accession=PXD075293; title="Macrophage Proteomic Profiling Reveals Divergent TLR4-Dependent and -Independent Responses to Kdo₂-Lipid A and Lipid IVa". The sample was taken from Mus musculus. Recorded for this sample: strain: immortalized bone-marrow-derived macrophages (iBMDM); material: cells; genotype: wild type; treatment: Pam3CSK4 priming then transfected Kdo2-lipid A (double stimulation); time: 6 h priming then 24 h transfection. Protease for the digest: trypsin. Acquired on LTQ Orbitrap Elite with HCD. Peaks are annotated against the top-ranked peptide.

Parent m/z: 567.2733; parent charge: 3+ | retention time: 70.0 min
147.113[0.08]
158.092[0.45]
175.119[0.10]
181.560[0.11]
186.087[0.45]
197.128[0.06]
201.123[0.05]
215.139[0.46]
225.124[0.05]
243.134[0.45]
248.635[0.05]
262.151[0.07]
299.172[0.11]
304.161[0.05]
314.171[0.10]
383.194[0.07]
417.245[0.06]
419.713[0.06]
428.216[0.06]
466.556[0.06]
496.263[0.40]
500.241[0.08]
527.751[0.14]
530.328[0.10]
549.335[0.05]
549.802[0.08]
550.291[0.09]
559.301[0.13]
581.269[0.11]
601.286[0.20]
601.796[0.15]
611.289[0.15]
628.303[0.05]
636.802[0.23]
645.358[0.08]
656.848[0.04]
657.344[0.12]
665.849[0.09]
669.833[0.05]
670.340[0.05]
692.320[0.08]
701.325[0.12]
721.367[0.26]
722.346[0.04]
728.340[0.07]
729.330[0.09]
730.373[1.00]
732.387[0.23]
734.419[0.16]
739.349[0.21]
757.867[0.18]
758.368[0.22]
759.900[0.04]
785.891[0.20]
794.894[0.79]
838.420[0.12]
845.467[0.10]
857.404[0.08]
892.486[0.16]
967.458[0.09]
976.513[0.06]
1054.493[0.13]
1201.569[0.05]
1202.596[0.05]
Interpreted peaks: a2 = 158.092; y1 = 175.119; b2 = 186.087; y4++ = 248.635; y2 = 262.151; b3 = 299.172; int(ALE) = 314.171; y7++ = 419.713; b4 = 428.216; y4 = 496.263; y9++ = 527.751; y10++ = 601.286; y5 = 611.289; y11++ = 636.802; y12-H2O++ = 692.320; y12++ = 701.325; y6 = 739.349; y13++ = 757.867; y13++ iso1 = 758.368; y7 = 838.420; y8 = 967.458; y9 = 1054.493; y10 = 1201.569
Putative IDs:
* (+57.02)-GALEAFSEVQDPHSR, favoured, 70%
Measured neutral mass: 1698.798 Da